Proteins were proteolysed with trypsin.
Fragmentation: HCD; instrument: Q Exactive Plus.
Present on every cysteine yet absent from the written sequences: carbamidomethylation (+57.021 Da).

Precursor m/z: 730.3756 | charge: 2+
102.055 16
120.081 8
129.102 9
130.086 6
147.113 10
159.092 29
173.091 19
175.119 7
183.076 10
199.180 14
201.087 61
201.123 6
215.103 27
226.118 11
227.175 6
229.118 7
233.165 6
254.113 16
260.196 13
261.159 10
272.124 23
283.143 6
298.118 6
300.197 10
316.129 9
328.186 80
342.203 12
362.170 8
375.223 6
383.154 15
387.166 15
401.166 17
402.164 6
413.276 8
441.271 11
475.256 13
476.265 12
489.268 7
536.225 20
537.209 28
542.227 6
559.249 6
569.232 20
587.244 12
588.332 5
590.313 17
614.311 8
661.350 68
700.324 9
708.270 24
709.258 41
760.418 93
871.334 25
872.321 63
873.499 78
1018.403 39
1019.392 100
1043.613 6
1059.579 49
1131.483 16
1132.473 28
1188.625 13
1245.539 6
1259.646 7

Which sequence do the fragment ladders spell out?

For precursor m/z 730.3756 and charge 2+: neutral mass 1458.737 Da.

From a start of water plus a proton (19.018), the y ions read from the C-terminal end:
y1 147.113: +128.095 = K
y2 260.196: +113.083 = L/I
y3 375.223: +115.027 = D
y4 476.265: +101.042 = T
y5 590.313: +114.048 = N
y6 661.350: +71.037 = A
y7 760.418: +99.068 = V
y8 873.499: +113.081 = L/I
y9 1059.579: +186.080 = W
y10 1188.625: +129.046 = E
From the end of the y ladder to the whole peptide (MH+): 271.12 = a gap, perhaps D + R

b series (read from the N-terminus; start 1.007, a proton):
b2 201.087: +200.080 = a gap, perhaps A + E
b3 272.124: +71.037 = A
b4 401.166: +129.042 = E
b5 587.244: +186.078 = W
b6 700.324: +113.080 = L/I

These steps get as far as (200.080 Da)AEWLVANTDLK, leaving the gaps open. Any L could be I.

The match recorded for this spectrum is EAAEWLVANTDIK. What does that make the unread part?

Gap 200.080 -> EA (200.080)
Its calculated mass is 1458.735 Da, and the precursor gives 1458.737.

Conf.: confident
Fragment annotation: 760.418 -> y7, 873.499 -> y8, 661.350 -> y6, 201.087 -> b2, 1059.579 -> y9, 159.092 -> immonium W, 272.124 -> b3, 569.232 -> b5-H2O, 173.091 -> a2, 590.313 -> y5, 401.166 -> b4, 102.055 -> a1, 254.113 -> b3-H2O, 383.154 -> b4-H2O, 387.166 -> AEW internal, 1188.625 -> y10, 260.196 -> y2, 587.244 -> b5, 476.265 -> y4, 147.113 -> y1, 183.076 -> b2-H2O, 129.102 -> y1-H2O, 316.129 -> EW internal, 700.324 -> b6, 229.118 -> DI internal, 375.223 -> y3, 402.164 -> ANTD internal, 559.249 -> a5, 201.123 -> DI-CO internal, 130.086 -> y1-NH3, 298.118 -> EW-H2O internal